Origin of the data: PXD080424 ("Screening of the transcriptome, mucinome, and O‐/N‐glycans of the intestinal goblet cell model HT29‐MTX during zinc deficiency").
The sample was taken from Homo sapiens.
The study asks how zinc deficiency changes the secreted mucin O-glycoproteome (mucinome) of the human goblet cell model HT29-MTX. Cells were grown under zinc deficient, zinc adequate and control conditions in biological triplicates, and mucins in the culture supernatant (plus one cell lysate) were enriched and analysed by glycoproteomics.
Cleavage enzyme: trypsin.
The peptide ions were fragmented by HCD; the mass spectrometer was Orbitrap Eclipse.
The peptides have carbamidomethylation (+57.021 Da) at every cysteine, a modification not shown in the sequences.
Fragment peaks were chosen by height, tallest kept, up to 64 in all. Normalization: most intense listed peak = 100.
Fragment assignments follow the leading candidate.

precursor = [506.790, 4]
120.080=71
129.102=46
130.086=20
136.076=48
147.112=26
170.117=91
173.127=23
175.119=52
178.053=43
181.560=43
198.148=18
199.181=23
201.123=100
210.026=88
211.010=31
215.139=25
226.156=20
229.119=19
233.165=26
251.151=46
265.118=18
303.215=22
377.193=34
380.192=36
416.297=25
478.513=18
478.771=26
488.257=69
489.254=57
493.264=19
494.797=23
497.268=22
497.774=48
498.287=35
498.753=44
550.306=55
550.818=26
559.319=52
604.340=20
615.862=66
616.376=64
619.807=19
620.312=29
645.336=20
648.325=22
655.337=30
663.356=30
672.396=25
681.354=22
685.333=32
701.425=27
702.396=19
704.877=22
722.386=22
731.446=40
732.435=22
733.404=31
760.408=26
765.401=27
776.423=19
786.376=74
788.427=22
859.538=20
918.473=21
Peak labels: 175.119 = y1 | 303.215 = y2 | 416.297 = y3 | 731.446 = y6 | 859.538 = y7 | 494.797 = y8++ | 559.319 = y9++ | 615.862 = y10++ | 672.396 = y11++ | 251.151 = b2 | 380.192 = b3 | 681.354 = b6 | 704.877 = b12++ | 550.306 = y9-H2O++ | 663.356 = b6-H2O | 776.423 = b7-H2O
Rank 1: LHELTSLLEEKDSLIKR [confident, 99%]
Mods: none | Elemental formula: C89H154N24O29 | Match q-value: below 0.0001 | Protein's organism: Homo sapiens | Order not fixed by the main ion series: L1-H2, L4-S6, S13-L14